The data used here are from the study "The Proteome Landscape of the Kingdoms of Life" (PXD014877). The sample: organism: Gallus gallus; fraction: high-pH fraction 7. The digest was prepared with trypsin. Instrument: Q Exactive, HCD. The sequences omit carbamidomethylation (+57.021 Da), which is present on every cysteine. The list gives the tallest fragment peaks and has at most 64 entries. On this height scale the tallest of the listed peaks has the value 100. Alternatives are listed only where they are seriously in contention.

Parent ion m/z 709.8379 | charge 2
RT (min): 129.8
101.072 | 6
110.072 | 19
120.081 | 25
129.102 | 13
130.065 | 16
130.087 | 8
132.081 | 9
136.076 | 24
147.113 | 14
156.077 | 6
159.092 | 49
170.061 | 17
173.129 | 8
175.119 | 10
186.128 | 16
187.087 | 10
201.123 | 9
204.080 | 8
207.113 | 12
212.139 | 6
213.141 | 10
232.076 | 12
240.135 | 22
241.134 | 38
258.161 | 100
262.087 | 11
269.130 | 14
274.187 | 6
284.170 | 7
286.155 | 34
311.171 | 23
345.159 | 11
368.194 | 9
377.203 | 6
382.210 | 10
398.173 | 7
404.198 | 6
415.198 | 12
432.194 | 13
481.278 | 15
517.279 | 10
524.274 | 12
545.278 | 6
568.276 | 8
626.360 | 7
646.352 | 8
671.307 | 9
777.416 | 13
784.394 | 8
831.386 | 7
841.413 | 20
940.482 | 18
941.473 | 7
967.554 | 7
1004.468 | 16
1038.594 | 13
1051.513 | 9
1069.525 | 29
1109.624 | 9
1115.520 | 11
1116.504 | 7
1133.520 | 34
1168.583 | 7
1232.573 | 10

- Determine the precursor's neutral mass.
  1417.661 Da, which is the difference m/z − 1.00728 multiplied by 2.

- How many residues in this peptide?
  11 amino acid residues.

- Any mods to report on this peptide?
  Yes, namely oxidation on M7.

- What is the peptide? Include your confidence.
  * WVEYGLM[Oxidation]FTEK: 0.99

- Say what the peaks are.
  120.081 [immonium F] | 129.102 [y1-H2O] | 130.087 [y1-NH3] | 136.076 [immonium Y] | 147.113 [y1] | 159.092 [immonium W] | 258.161 [a2] | 286.155 [b2] | 377.203 [y3] | 415.198 [b3] | 524.274 [y4] | 671.307 [y5] | 777.416 [y7-CH4SO] | 784.394 [y6] | 841.413 [y7] | 940.482 [y8-CH4SO] | 1004.468 [y8] | 1069.525 [y9-CH4SO] | 1133.520 [y9] | 1168.583 [y10-CH4SO]

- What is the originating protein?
  Non-selective voltage-gated ion channel VDAC1 (VDAC1, A0A8V0Z0Y0, Gallus gallus), residues 82 to 92.

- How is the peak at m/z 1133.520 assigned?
  m/z 1133.520 corresponds to y9, i.e. the last 9 residues (EYGLMFTEK), charge 1+.

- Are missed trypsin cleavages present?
  Missed sites: 0.